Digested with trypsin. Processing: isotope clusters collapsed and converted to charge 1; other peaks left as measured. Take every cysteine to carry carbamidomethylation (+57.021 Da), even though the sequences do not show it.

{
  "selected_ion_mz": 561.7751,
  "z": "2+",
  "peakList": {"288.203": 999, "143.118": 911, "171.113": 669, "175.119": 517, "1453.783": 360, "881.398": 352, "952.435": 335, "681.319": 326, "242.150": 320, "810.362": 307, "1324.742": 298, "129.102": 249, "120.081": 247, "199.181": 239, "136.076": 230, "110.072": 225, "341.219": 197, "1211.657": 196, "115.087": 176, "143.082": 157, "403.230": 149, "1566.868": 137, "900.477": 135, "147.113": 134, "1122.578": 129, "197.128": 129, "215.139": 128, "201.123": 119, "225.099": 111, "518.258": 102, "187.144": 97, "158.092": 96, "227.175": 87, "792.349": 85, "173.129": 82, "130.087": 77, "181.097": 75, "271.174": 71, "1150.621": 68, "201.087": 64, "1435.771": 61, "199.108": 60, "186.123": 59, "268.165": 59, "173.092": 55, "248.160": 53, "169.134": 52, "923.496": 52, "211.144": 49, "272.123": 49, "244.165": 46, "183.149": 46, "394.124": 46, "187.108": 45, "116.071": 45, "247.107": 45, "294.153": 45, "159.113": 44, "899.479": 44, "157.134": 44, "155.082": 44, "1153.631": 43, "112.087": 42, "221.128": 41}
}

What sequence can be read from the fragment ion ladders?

Precursor (2+) at m/z 561.7751: neutral mass 1121.536 Da.

Reading the y ions from the C-terminus, with water plus a proton (19.018) as the start:
y1 175.119: +156.101 = R
y2 288.203: +113.084 = L/I
y3 403.230: +115.027 = D
y4 518.258: +115.028 = D
y5 681.319: +163.061 = Y
y6 810.362: +129.043 = E
y7 881.398: +71.036 = A
y8 952.435: +71.037 = A
What remains between the final y ion and the whole peptide (MH+)? 170.11 = a gap (could be A + V, or G + L/I, in either order)

b-ion series, N-terminus onward, starting at 1.007 (a proton):
b2 171.113: +170.106 = a gap (could be A + V, or G + L/I, in either order)
b3 242.150: +71.037 = A

Result: {170.106}AAEYDDLR, incomplete where a mass is shown. L stands for leucine or isoleucine, which have the same mass.

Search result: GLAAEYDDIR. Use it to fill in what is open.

GL weighs 170.106, for the gap of 170.106.
Calculated mass 1121.535 Da; observed 1121.536 Da.

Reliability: 99%
What each peak is: 112.087 (R-NH3 immonium); 115.087 (int. AA-CO); 136.076 (Y immonium); 143.082 (int. AA); 143.118 (a2); 158.092 (y1-NH3); 171.113 (b2); 173.092 (int. AE-CO); 175.119 (y1); 201.087 (int. AE); 242.150 (b3); 271.174 (y2-NH3); 272.123 (int. AAE); 288.203 (y2); 394.124 (int. YDD); 403.230 (y3); 518.258 (y4); 681.319 (y5); 792.349 (y6-H2O); 810.362 (y6); 881.398 (y7); 952.435 (y8)